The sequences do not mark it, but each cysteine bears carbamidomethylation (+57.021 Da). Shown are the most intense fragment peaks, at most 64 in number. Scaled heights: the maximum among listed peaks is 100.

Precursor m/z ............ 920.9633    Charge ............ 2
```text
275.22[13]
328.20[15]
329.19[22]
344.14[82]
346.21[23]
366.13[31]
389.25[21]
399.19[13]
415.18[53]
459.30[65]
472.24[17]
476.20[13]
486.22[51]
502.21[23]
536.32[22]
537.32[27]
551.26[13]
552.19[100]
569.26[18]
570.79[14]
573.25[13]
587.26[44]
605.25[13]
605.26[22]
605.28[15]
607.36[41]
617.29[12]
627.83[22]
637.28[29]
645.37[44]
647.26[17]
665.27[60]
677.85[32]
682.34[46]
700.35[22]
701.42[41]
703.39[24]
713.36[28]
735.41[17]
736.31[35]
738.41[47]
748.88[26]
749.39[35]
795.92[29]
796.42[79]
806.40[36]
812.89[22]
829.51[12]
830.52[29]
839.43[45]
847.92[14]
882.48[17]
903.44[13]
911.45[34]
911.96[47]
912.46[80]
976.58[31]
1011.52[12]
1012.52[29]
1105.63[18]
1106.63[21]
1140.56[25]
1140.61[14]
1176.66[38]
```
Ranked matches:
* YSDADLAEFKEIIQAK (99%)
Elemental formula: C83H129N19O28
Precursor error: -7.3 ppm
Matched intensity: 42%
Backbone bonds with an ion: 12 of 15
Protein match: DnaK suppressor protein (yocK, A0A1G5CMW6)
Location: 8-23
Observed mass: 1839.912 Da
Annotated peaks: 329.19 (y3-NH3), 346.21 (y3), 459.30 (y4), 552.19 (b5), 637.28 (a6), 645.37 (y11^2), 647.26 (b6-H2O), 665.27 (b6), 701.42 (y6), 736.31 (b7), 738.41 (y13^2), 795.92 (y14^2), 829.51 (y7), 839.43 (y15^2), 847.92 (b15^2), 911.96 (parent-H2O^2), 912.46 (parent-NH3^2), 976.58 (y8), 1105.63 (y9), 1106.63 (y9 M+1), 1176.66 (y10)
Probably co-isolated: DLDAATLEEFQAFNKK, 2+, precursor 920.46. Ions: 344.14 (b3), 389.25 (y3), 415.18 (b4), 486.22 (b5), 536.32 (y4), 587.26 (b6), 607.36 (y5), 700.35 (b7), 735.41 (y6), 882.48 (y7), 1011.52 (y8), 1140.56 (y9)

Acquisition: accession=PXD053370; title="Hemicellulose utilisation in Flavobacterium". The sample material stems from Flavobacterium sp. F52. Sample conditions: strain: DSM2064 (UW101); material: whole cells; medium: minimal A medium with glucose. Cleavage enzyme: trypsin. Spectra were acquired on Orbitrap Fusion.